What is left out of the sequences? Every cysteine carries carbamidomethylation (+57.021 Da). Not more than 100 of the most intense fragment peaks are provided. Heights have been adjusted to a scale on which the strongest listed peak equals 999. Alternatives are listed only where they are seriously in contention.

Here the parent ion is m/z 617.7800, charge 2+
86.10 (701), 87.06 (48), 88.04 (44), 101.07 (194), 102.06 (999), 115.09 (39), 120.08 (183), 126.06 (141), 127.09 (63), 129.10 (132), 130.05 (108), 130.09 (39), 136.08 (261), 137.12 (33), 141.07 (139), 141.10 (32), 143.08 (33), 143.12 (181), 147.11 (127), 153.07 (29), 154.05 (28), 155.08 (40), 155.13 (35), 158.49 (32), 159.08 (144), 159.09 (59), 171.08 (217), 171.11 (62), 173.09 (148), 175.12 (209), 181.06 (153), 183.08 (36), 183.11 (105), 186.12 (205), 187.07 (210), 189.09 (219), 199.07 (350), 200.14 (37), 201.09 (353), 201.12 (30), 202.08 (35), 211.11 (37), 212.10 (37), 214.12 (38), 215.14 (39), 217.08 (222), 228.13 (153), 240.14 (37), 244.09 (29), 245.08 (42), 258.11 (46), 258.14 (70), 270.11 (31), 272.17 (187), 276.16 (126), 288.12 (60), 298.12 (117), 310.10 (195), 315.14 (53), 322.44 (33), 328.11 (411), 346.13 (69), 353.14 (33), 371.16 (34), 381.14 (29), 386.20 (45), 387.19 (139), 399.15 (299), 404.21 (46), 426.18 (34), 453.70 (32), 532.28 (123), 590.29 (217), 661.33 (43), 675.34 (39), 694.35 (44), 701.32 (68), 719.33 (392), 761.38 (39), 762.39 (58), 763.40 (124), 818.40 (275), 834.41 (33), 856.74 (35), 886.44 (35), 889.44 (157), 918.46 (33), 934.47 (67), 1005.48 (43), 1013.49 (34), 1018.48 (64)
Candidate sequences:
#1 ESEAVEWQQ[Deamidated]K, 99%
Elemental formula: C53H79N13O21
Monoisotopic mass: 1233.5513 Da
Precursor mass error: -4.8 ppm
From protein: Moesin (MSN, P26038)
Protein positions: 439-448
Organism: Homo sapiens
Neutral mass: 1233.545 Da
Residues the ladder does not order: E1-S2
Annotated peaks: 101.07 Q immonium, 102.06 a1, 129.10 y1-H2O, 130.09 y1-NH3, 147.11 y1, 159.09 W immonium, 189.09 a2, 199.07 b2-H2O, 217.08 b2, 258.14 y2-H2O, 270.11 int. SEA-H2O, 276.16 y2, 288.12 int. SEA, 328.11 b3-H2O, 346.13 b3, 386.20 y3-H2O, 387.19 y3-NH3, 399.15 b4-H2O, 404.21 y3, 590.29 y4, 701.32 y5-H2O, 719.33 y5, 818.40 y6, 889.44 y7, 1018.48 y8

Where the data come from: The sample derives from Homo sapiens. Enzymatic digestion was performed using trypsin. The spectra were recorded with HCD fragmentation.